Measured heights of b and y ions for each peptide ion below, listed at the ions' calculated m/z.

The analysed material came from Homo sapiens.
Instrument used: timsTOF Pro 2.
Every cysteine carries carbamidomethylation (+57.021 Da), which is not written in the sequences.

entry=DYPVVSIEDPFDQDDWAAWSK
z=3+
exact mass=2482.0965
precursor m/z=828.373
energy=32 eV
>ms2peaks
1465.6383	25% y12;
1262.5940	18% b11;
1221.5171	18% y10;
1115.5255	29% b10;
1106.4901	44% y9;
1103.0104	80% y19++;
1018.4728	35% b9;
1004.9498	40% y17++;
978.4316	9% y8;
955.4156	71% y16++;
911.8996	50% y15++;
903.4458	45% b8;
863.4046	16% y7;
855.3575	62% y14++;
790.8362	42% y13++;
774.4033	8% b7;
748.3777	49% y6;
733.3228	85% y12++;
661.3192	35% b6;
611.2622	49% y10++;
574.2872	48% b5;
562.2984	50% y5;
553.7487	27% y9++;
491.2613	45% y4;
475.2187	15% b4;
432.2060	49% y7++;
420.2242	41% y3;
376.1503	43% b3;
279.0975	100% b2;
234.1448	56% y2
//

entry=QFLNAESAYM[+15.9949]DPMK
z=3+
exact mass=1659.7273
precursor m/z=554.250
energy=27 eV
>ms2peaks
1171.5088	53% b10;
958.4009	92% y8;
490.2330	100% y4;
479.7041	59% y8++;
375.2061	76% y3;
276.1343	77% b2
//

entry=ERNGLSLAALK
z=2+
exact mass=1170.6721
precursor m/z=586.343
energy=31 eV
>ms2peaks
1025.5739	79% b10;
912.4897	100% b9;
886.5356	45% y9;
841.4526	20% b8;
772.4927	34% y8;
770.4155	38% b7;
657.3315	48% b6;
602.3872	17% y6;
570.2994	35% b5;
402.2711	43% y4;
331.2340	56% y3;
260.1969	52% y2
//

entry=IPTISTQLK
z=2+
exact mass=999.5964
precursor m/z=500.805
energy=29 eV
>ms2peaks
887.5197	41% y8;
854.4982	2% b8;
790.4669	100% y7;
741.4141	14% b7;
689.4192	52% y6;
613.3555	4% b6;
576.3351	44% y5;
512.3079	3% b5;
489.3031	7% y4;
425.2758	2% b4;
388.2554	7% y3;
312.1918	6% b3;
260.1969	6% y2;
211.1441	7% b2
//

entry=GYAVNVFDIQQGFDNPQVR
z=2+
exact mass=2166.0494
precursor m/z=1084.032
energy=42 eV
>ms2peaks
1668.7653	33% b15;
1563.7550	31% y13;
1554.7223	6% b14;
1439.6954	13% b13;
1416.6866	30% y12;
1301.6597	16% y11;
1292.6270	6% b12;
1235.6055	13% b11;
1188.5756	54% y10;
1107.5470	51% b10;
1060.5171	45% y9;
979.4883	56% b9;
932.4584	77% y8;
875.4370	16% y7;
866.4043	17% b8;
751.3774	47% b7;
728.3686	61% y6;
613.3416	55% y5;
604.3090	83% b6;
505.2405	33% b5;
499.2987	100% y4;
402.2459	30% y3;
391.1976	46% b4;
292.1292	6% b3;
274.1874	26% y2;
221.0921	49% b2
//

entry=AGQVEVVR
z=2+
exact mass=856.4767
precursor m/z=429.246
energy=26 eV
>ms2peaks
786.4468	36% y7;
729.4254	13% y6;
601.3668	100% y5;
502.2984	42% y4;
485.2354	7% b5;
373.2558	17% y3;
356.1928	8% b4;
274.1874	7% y2;
257.1244	22% b3
//

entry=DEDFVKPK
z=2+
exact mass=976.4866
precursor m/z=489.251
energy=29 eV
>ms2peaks
862.4669	3% y7;
831.3883	8% b7;
733.4243	100% y6;
618.3973	21% y5;
606.2406	11% b5;
507.1722	24% b4;
471.3289	5% y4;
372.2605	18% y3;
360.1038	49% b3;
245.0768	15% b2;
244.1656	39% y2
//

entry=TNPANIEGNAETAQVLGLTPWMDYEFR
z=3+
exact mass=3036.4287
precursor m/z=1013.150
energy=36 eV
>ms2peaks
1510.7133	16% b15;
1414.6460	25% y11;
1363.1499	33% y24++;
1327.6313	42% y23++;
1244.5405	66% y9;
1143.4928	84% y8;
1111.5015	16% b11;
1046.4401	48% y7;
1028.4958	100% y17++;
982.4589	27% b10;
877.9322	45% y14++;
813.9029	61% y13++;
764.3687	28% y12++;
740.3574	52% b7;
707.8267	50% y11++;
679.3159	38% y10++;
622.7739	65% y9++;
611.3148	28% b6;
572.2501	15% y8++;
498.2307	35% b5;
451.2299	17% y3
//